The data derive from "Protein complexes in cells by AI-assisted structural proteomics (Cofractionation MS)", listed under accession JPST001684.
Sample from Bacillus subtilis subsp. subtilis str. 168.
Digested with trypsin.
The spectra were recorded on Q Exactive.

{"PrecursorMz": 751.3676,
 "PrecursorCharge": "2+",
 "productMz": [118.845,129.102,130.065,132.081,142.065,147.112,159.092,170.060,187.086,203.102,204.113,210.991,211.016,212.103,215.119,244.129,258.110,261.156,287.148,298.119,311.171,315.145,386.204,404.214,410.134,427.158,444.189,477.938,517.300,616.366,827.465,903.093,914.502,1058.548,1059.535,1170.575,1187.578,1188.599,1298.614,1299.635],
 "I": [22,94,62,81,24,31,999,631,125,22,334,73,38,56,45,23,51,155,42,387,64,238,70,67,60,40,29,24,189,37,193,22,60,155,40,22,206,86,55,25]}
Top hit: WQEGSSPNVLE[Methyl]NK, strong
PTMs: methylation on E11
Elemental formula: C65H100N18O23
Precursor mass error: -0.1 ppm
Share of listed intensity explained: 66%
Protein: Benzaldehyde dehydrogenase YfmT (yfmT, O06478)
Protein positions: 16-28
Protein's organism: Bacillus subtilis
Observed mass: 1500.721 Da
Order not fixed by the main ion series: W1-Q2, G4-S5, P7-N8
Labelled peaks:
147.11 → y1 +K
261.16 → y2 +N
404.21 → y3 +E[Methyl]
517.30 → y4 +L
616.37 → y5 +V
827.47 → y7 +PN
914.50 → y8 +S
1058.55 → y10 +GS
1187.58 → y11 +E
315.15 → b2 +WQ
444.19 → b3 +E
129.10 → y1-H2O
244.13 → y2-NH3
386.20 → y3-H2O
1170.58 → y11-NH3
1298.61 → y12-NH3
298.12 → b2-NH3
427.16 → b3-NH3
287.15 → a2
212.10 → PN internal
258.11 → QE internal
311.17 → PNV internal
159.09 → Imm-W